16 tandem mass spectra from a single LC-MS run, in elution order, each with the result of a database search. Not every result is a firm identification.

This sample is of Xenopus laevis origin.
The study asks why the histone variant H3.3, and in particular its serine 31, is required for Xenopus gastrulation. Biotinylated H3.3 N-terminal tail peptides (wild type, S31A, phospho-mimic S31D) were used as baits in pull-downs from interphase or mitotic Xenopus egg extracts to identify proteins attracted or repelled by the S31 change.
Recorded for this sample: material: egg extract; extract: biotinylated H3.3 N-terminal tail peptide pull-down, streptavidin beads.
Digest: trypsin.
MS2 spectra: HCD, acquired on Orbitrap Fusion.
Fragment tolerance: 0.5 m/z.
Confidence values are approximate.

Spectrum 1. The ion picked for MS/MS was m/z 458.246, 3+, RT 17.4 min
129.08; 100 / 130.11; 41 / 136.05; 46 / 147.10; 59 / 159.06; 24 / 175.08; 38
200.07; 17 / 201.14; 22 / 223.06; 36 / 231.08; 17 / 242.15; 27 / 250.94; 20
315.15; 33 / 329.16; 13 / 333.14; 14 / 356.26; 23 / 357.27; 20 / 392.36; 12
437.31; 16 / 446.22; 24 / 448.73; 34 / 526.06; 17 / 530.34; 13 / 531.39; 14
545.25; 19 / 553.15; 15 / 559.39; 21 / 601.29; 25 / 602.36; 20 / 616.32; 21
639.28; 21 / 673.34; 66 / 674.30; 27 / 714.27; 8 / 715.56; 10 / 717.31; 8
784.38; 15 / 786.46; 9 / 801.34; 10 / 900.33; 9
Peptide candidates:
- QASWADIASKPAK, 0.99
Intensity explained: 32%; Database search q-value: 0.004
Peak identities: y1-H2O at 129.08 | y1 at 147.10 | imm W at 159.06 | b2 at 200.07 | y2-NH3 or y6³⁺ at 201.14 | y3 at 315.15 | y5 at 530.34 | y6 at 601.29 | y7 at 714.27 | y9 at 900.33

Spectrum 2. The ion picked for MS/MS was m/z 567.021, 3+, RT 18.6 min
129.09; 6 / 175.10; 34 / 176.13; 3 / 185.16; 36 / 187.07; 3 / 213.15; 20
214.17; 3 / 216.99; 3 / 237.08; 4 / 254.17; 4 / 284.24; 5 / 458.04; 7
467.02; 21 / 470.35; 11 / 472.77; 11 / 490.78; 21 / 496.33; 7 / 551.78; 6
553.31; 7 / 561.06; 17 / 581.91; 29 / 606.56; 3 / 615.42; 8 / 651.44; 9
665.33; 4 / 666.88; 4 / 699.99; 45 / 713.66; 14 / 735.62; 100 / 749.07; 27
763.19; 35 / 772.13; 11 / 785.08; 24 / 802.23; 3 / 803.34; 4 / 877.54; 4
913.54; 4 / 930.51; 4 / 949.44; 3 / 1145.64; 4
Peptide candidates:
- LVAPRPVSGPVRPVVR, 0.99
Intensity explained: 45%; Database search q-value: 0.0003
Peak identities: y1 at 175.10 | a2 at 185.16 | y3²⁺ at 187.07 | b2 at 213.15 | b3 at 284.24 | y13-H2O³⁺ or y13-NH3³⁺ at 467.02 | y4 at 470.35 | y13³⁺ at 472.77 | y14³⁺ at 496.33 | p-H2O³⁺ at 561.06 | y11²⁺ at 581.91 | b12²⁺ at 615.42 | b14²⁺ at 713.66 | b15²⁺ at 763.19 | b9 at 877.54

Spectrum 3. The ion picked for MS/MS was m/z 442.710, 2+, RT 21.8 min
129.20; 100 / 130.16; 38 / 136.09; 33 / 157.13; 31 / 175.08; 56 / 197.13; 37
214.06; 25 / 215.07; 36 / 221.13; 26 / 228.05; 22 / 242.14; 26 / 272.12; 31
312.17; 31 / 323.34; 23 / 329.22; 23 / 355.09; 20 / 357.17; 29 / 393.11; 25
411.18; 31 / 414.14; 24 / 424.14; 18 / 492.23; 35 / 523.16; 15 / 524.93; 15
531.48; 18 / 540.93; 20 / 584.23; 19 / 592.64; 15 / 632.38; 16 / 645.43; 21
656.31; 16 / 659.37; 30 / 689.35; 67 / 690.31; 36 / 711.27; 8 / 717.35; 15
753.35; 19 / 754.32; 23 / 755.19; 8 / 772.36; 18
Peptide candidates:
- MGGM[Oxidation]VAFR, 0.65
- M[Oxidation]GGMVAFR, 0.25
Peak identities under the best match: y1-H2O at 157.13 | y1 at 175.08 | b3-H2O at 228.05 | b4 or y3 at 393.11 | y4 at 492.23 | y7 at 753.35

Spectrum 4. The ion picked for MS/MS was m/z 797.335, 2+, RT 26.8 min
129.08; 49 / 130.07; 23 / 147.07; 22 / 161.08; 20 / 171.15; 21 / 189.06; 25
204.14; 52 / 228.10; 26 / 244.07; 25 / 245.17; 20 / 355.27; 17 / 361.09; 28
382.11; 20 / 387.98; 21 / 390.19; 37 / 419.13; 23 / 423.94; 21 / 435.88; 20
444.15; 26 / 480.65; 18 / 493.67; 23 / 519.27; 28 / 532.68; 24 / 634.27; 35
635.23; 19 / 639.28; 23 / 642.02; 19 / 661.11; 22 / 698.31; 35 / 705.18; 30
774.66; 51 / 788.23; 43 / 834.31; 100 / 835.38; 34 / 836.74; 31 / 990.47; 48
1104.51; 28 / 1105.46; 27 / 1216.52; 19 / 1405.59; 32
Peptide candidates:
- TSGDENGVEADEWGK, 0.99
Intensity explained: 61%; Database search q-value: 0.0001
Peak identities: y1-H2O at 129.08 | y1 at 147.07 | a2 at 161.08 | b2-H2O at 171.15 | b2 at 189.06 | y2 at 204.14 | b3-H2O at 228.10 | b4 at 361.09 | y3 at 390.19 | y4 at 519.27 | y5 at 634.27 | y5 isotope at 635.23 | b7 at 661.11 | y6 at 705.18 | p-H2O²⁺ at 788.23 | y7 at 834.31 | y7 isotope at 835.38 | y9 at 990.47 | y10 at 1104.51 | y11-NH3 at 1216.52 | y13 at 1405.59

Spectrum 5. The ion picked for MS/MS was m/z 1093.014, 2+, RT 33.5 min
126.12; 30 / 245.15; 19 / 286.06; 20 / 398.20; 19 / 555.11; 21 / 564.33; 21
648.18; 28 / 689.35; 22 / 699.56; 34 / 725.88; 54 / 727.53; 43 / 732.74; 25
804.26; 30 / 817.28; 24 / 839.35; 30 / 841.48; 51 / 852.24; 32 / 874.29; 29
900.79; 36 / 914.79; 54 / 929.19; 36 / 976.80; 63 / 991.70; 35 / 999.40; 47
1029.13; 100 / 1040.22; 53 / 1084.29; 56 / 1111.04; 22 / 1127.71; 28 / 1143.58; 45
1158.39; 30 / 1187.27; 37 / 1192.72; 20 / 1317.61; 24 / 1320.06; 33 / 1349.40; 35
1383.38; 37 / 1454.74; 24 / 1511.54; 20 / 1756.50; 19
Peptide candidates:
- SKEIESGHMFTVNDQFTSK, 0.80
- KSEIESGHMFTVNDQFTSK, 0.10
Peak identities under the best match: y7 at 839.35 | b9 at 999.40 | p-H2O²⁺ at 1084.29 | y11 at 1317.61 | y12 at 1454.74 | y13 at 1511.54

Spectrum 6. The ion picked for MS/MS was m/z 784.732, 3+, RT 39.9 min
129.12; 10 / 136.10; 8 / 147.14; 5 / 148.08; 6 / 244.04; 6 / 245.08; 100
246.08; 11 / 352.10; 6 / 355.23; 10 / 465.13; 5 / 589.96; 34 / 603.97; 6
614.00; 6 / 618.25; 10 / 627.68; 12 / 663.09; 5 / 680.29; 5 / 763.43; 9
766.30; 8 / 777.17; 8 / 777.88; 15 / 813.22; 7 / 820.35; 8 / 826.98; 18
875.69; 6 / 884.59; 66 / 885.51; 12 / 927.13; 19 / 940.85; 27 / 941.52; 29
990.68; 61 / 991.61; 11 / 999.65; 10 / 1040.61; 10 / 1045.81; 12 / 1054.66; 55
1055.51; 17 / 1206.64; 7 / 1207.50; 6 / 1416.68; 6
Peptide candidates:
- YGVNRTEKEEPIHVDIVQPE, 0.99
Intensity explained: 66%; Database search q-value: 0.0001
Peak identities: imm Y at 136.10 | y1 at 148.08 | y2 at 245.08 | y3-H2O at 355.23 | b15³⁺ at 589.96 | b10²⁺ at 603.97 | b16³⁺ at 627.68 | b13²⁺ at 777.88 | b7 at 820.35 | b14²⁺ at 826.98 | b15²⁺ at 884.59 | b16²⁺ at 940.85 | b17²⁺ at 990.68 | b18²⁺ at 1054.66 | b10 at 1206.64 | b10 isotope at 1207.50 | b12 at 1416.68

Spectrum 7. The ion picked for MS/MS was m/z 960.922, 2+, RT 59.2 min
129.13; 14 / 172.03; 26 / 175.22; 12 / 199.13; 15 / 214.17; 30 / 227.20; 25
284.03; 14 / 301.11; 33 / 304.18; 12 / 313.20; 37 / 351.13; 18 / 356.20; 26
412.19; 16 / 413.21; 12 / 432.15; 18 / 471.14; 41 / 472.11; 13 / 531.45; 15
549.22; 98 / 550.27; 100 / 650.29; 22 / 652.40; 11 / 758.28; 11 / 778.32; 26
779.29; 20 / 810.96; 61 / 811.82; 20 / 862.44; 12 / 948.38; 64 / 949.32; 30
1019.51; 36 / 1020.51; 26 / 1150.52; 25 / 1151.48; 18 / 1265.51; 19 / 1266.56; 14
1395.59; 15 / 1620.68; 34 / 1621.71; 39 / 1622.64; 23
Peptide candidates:
- NGEPEEDMAGLQAFQER, 0.99
Intensity explained: 48%; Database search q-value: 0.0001
Peak identities: b2 at 172.03 | y1 at 175.22 | b3-NH3 at 284.03 | b3 at 301.11 | y2 at 304.18 | y3 at 432.15 | y5 at 650.29 | y6 at 778.32 | y14²⁺ at 810.96 | y8 at 948.38 | y8 isotope at 949.32 | y9 at 1019.51 | y9 isotope at 1020.51 | y10 at 1150.52 | y10 isotope at 1151.48 | y11 at 1265.51 | y11 isotope at 1266.56 | y14 at 1620.68 | y14 isotope at 1621.71

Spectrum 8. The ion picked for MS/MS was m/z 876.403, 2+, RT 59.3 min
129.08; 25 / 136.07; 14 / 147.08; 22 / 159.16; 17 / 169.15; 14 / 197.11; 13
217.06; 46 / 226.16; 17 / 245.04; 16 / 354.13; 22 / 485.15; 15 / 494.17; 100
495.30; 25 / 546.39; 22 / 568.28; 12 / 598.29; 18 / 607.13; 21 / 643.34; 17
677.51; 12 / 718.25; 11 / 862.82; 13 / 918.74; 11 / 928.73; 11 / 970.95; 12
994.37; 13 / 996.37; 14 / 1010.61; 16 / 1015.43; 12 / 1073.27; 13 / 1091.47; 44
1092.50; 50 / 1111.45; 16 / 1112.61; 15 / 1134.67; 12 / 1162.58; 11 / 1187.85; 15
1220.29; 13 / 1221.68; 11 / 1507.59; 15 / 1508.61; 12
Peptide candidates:
- MLDGDEPQQMLPSYK, 0.99
Intensity explained: 49%; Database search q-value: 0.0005
Peak identities: y1-H2O at 129.08 | imm Y at 136.07 | y1 at 147.08 | a2 at 217.06 | b2 at 245.04 | y4 at 494.17 | y4 isotope at 495.30 | y9²⁺ at 546.39 | y5 at 607.13 | y8 at 994.37 | b9-H2O at 996.37 | y9 at 1091.47 | y13 at 1507.59 | y13 isotope at 1508.61

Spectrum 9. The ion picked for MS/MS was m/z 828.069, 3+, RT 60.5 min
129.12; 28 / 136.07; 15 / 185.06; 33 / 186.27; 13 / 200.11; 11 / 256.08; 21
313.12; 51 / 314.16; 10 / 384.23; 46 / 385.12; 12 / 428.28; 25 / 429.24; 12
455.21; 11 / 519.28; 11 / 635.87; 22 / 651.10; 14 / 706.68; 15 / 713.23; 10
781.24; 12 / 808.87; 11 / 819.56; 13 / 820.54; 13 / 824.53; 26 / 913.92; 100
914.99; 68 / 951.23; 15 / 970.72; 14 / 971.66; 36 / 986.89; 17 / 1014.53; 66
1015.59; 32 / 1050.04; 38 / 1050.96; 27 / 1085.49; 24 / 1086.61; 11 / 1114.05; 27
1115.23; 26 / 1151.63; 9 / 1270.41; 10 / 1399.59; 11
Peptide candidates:
- [Acetyl]-AAAGAASNPGGGPEMVRGQAFDVGPR, 0.90
Intensity explained: 50%; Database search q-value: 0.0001
Peak identities: b2 at 185.06 | b3 at 256.08 | b4 at 313.12 | b5 at 384.23 | b5 isotope at 385.12 | y4 at 428.28 | b6 at 455.21 | y15²⁺ at 808.87 | y18²⁺ at 913.92 | b21²⁺ or y19²⁺ at 970.72 | y20²⁺ at 1014.53 | y21²⁺ at 1050.04 | y22²⁺ or y10-NH3 at 1085.49 | y23²⁺ at 1114.05

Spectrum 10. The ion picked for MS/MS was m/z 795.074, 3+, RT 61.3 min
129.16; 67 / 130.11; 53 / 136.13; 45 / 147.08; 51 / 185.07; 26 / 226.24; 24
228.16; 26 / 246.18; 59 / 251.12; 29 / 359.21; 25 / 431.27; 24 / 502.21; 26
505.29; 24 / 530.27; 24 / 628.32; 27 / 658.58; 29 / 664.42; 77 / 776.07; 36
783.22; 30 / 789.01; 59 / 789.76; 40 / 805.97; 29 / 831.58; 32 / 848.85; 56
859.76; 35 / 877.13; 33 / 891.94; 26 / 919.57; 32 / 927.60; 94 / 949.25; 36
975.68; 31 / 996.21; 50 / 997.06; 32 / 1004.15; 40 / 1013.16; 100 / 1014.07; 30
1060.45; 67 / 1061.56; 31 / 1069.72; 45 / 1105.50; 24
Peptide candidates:
- SGTFHTFNDRVFASEISAGIVK, 0.90
Intensity explained: 57%; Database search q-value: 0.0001
Peak identities: y1-H2O at 129.16 | y1 at 147.08 | y2-H2O or b3-H2O at 228.16 | y2 or b3 at 246.18 | y3 at 359.21 | a5 at 502.21 | b5 at 530.27 | y18-H2O³⁺ at 658.58 | y18³⁺ at 664.42 | p-H2O³⁺ at 789.01 | b15²⁺ at 848.85 | y16²⁺ at 877.13 | y17²⁺ at 927.60 | b17²⁺ at 949.25 | b18-H2O²⁺ at 975.68 | y18²⁺ at 996.21 | b19-H2O²⁺ at 1004.15 | b19²⁺ at 1013.16 | y19²⁺ or b20²⁺ at 1069.72

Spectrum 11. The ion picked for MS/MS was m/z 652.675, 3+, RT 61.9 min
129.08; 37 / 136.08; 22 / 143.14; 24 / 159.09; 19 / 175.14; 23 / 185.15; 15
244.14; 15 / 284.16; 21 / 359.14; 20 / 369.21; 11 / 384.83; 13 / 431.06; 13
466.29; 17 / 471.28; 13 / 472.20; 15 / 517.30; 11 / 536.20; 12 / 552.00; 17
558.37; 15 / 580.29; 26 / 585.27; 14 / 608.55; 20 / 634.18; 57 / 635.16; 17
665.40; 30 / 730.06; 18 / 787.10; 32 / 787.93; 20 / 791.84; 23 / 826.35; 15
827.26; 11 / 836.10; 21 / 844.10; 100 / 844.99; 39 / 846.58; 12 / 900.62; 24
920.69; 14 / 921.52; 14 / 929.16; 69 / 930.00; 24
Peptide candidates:
- VGINNENLFQYAYRVR, 0.99
Intensity explained: 42%; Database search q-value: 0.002
Peak identities: a2 at 129.08 | imm Y at 136.08 | y1 at 175.14 | y8²⁺ at 552.00 | y9²⁺ at 608.55 | y10²⁺ at 665.40 | y11²⁺ at 730.06 | y12²⁺ at 787.10 | y13²⁺ at 844.10 | y14²⁺ at 900.62 | y15²⁺ at 929.16

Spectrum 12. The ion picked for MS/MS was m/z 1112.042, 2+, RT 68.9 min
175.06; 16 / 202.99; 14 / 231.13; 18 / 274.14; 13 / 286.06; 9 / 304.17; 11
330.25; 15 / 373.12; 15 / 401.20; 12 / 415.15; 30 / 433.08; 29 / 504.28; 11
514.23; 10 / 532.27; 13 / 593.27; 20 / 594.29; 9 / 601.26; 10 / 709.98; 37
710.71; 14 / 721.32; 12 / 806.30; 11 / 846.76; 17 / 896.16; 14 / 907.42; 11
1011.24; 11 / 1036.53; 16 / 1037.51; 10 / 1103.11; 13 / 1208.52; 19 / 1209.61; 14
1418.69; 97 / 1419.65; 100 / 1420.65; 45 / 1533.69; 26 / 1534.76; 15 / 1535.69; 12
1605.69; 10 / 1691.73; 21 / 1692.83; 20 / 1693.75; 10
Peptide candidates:
- MATEVSADPLGDEWKGYVVR, 0.99
Intensity explained: 80%; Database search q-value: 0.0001
Peak identities: y1 or a2 at 175.06 | b2 at 202.99 | y2 at 274.14 | b3-H2O at 286.06 | b3 at 304.17 | y3 at 373.12 | b4-H2O at 415.15 | b4 at 433.08 | a5 at 504.28 | b5-H2O at 514.23 | b5 at 532.27 | y5 at 593.27 | y5 isotope at 594.29 | b6-H2O at 601.26 | y12²⁺ at 709.98 | y6 at 721.32 | y16²⁺ at 896.16 | y7 at 907.42 | y18²⁺ at 1011.24 | y8 at 1036.53 | y8 isotope at 1037.51 | p-H2O²⁺ at 1103.11 | y10 at 1208.52 | y10 isotope at 1209.61 | y12 at 1418.69 | y12 isotope at 1419.65 | y13 at 1533.69 | y13 isotope at 1534.76 | y15 at 1691.73 | y15 isotope at 1692.83

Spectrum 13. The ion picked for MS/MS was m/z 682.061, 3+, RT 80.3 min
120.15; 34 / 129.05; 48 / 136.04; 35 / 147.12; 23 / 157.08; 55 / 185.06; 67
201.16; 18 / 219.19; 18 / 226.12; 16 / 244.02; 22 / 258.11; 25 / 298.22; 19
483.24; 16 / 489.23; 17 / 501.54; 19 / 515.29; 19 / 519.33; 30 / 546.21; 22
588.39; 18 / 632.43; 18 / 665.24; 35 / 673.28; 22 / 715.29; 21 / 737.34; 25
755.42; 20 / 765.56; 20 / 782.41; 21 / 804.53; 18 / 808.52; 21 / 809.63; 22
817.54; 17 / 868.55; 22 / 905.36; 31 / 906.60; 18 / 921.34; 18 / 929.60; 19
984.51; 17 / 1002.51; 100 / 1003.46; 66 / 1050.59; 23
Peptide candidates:
- LALLEQNFLPTTDVKLTK, 0.99
Intensity explained: 54%; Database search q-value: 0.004
Peak identities: imm F at 120.15 | y1-H2O at 129.05 | y1 at 147.12 | a2 at 157.08 | b2 at 185.06 | b3 at 298.22 | y4 at 489.23 | y5 at 588.39 | b7 at 782.41 | y7 at 804.53 | y14-H2O²⁺ at 808.52 | y14²⁺ at 817.54 | y8 at 905.36 | b8 at 929.60 | y9-H2O at 984.51 | y9 at 1002.51 | y9 isotope at 1003.46

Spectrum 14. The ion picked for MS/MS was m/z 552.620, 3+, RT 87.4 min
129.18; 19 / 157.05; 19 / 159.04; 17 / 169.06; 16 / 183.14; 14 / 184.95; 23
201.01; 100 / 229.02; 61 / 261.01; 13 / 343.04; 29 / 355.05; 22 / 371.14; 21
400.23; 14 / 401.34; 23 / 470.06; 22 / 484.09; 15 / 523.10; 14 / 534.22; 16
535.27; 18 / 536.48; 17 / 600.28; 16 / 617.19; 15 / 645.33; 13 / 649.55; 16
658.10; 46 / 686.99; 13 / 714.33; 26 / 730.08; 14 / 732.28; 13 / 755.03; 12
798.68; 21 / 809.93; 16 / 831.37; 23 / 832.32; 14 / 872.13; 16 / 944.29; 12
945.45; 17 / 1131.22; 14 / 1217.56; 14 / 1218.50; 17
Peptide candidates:
- DLLPSGELVDFHWK, 0.99
Intensity explained: 45%; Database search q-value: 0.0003
Peak identities: imm W at 159.04 | a2 at 201.01 | b2 at 229.02 | y3 at 470.06 | y4-NH3 or y10-H2O²⁺ at 600.28 | y4 at 617.19 | y11²⁺ at 658.10 | y12²⁺ or y5-H2O at 714.33 | y5 at 732.28 | y6 at 831.37 | y6 isotope at 832.32 | y7 at 944.29 | y10 at 1217.56

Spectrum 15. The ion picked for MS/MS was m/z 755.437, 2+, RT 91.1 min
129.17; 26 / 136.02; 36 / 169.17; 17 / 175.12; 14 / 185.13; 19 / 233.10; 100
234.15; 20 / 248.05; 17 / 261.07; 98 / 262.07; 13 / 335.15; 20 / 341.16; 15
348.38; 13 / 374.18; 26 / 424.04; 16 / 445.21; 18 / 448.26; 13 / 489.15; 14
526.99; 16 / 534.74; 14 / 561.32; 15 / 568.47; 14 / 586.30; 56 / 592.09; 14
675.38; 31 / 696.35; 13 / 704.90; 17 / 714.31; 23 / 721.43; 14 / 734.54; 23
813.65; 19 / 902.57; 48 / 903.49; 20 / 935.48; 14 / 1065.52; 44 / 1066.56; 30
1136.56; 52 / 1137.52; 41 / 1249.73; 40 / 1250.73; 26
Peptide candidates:
- FLIAYNINLLSTK, 0.99
Intensity explained: 63%; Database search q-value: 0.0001
Peak identities: imm Y at 136.02 | a2 at 233.10 | y2 at 248.05 | b2 at 261.07 | y3 at 335.15 | b3 at 374.18 | b4 at 445.21 | y4 at 448.26 | y5 at 561.32 | y6 at 675.38 | y8 at 902.57 | y8 isotope at 903.49 | y9 at 1065.52 | y9 isotope at 1066.56 | y10 at 1136.56 | y10 isotope at 1137.52 | y11 at 1249.73 | y11 isotope at 1250.73

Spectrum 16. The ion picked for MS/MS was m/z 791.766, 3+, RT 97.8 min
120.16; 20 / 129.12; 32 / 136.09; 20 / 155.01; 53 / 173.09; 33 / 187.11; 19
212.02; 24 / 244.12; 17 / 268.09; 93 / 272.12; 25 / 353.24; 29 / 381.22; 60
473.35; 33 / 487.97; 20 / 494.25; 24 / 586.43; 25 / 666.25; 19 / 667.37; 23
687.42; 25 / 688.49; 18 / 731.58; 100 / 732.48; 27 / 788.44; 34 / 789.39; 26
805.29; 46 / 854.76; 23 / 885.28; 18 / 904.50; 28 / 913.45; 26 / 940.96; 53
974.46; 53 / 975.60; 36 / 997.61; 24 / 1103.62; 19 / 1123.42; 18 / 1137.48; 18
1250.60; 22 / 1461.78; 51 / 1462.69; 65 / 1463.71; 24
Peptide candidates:
- PGILLGDVFPNFEADTTIGRIK, 0.99
Intensity explained: 66%; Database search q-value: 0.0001
Peak identities: imm F at 120.16 | y1-H2O at 129.12 | b2 at 155.01 | b3 at 268.09 | a4 at 353.24 | b4 at 381.22 | y4 at 473.35 | y9²⁺ or y13³⁺ at 487.97 | b5 at 494.25 | y5 at 586.43 | b7 at 666.25 | y6 at 687.42 | y13²⁺ at 731.58 | y7 at 788.44 | y14²⁺ at 805.29 | y15²⁺ at 854.76 | y17²⁺ at 940.96 | y9 at 974.46 | y9 isotope at 975.60 | y10 at 1103.62 | y11 at 1250.60 | y13 at 1461.78